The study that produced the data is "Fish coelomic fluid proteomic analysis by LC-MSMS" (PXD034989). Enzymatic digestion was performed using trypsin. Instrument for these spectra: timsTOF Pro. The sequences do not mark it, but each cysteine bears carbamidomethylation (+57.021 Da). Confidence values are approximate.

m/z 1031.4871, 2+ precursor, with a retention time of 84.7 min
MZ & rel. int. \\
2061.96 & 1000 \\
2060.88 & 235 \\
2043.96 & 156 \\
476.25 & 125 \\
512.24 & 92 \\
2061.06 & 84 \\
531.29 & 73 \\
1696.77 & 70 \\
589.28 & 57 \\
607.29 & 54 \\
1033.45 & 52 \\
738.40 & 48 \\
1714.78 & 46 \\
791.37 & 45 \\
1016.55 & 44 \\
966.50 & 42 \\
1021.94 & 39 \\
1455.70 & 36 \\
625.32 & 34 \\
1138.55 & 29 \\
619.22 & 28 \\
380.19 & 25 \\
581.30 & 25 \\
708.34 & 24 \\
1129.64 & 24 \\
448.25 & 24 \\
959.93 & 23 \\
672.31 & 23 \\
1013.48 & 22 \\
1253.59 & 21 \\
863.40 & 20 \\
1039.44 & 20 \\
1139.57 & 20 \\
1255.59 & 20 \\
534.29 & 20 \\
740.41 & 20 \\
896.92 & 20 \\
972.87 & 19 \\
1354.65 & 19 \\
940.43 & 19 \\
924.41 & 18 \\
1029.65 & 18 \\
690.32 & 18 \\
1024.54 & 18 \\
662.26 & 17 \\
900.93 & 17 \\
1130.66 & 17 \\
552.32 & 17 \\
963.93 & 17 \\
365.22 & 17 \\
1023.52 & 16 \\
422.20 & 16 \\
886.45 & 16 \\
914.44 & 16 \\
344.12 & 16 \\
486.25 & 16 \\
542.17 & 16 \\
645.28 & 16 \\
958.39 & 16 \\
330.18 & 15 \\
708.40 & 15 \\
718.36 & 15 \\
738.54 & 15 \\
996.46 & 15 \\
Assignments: y4 at 512.24; y5 +L at 625.32; y6 +L at 738.40; y8 +DI at 966.50; y9 +G at 1023.52; y10 +D at 1138.55; y11 +D at 1253.59; y12 +T at 1354.65; y13 +T at 1455.70; y15 +QM at 1714.78; y16^2 +L at 914.44; b4 at 476.25; b5 +M at 607.29; b6 +T at 708.34; b8 +TD at 924.41; b9 +D at 1039.44; y15-H2O at 1696.77; b3-H2O at 330.18; b5-H2O at 589.28; b6-H2O at 690.32; b7-H2O at 791.37; a4 at 448.25; precursor at 2061.96
Proposed peptides:
  FSLQMTTDDGDILLDYSK: 99%
Modifications: none
Monoisotopic mass: 2060.9612 Da
Matched intensity: 59%
Bond coverage: 12 of 17
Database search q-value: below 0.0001
Observed mass: 2060.960 Da
Residues whose order the peaks leave open: F1-S2, D11-I12, D15-K18